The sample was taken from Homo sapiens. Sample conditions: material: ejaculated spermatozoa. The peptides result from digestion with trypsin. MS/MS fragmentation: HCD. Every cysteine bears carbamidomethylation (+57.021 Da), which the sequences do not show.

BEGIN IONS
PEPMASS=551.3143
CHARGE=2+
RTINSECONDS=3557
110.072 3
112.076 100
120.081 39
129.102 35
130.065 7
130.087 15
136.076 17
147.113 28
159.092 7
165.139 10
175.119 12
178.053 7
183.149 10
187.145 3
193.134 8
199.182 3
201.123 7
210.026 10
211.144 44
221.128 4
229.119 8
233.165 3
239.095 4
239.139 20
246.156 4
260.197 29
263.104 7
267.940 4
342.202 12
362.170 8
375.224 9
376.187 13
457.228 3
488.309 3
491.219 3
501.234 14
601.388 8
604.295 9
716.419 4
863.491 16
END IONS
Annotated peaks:
m/z 147.11: y1 +K
m/z 260.20: y2 +L
m/z 375.22: y3 +D
m/z 488.31: y4 +L
m/z 601.39: y5 +L
m/z 716.42: y6 +D
m/z 863.49: y7 +F
m/z 239.14: b2 +[+42.0106]-PV
m/z 501.23: b4 +FD
m/z 129.10: y1-H2O
m/z 130.09: y1-NH3
m/z 221.13: b2-H2O
m/z 112.08: a1
m/z 211.14: a2
m/z 201.12: internal DL-CO
m/z 229.12: internal DL
m/z 263.10: internal FD
m/z 342.20: internal DLL
m/z 362.17: internal VFD
m/z 376.19: internal FDL
m/z 457.23: internal DLLD
m/z 120.08: imm F
Proposed sequence: [+42.0106]-PVFDLLDLK
Reliability: 99%
Modifications: acetylation on the N-terminus | Elemental formula: C53H84N10O15 | Theoretical neutral mass: 1100.6118 Da | Matched intensity: 77% | Organism: Homo sapiens | Order not fixed by the main ion series: P1-V2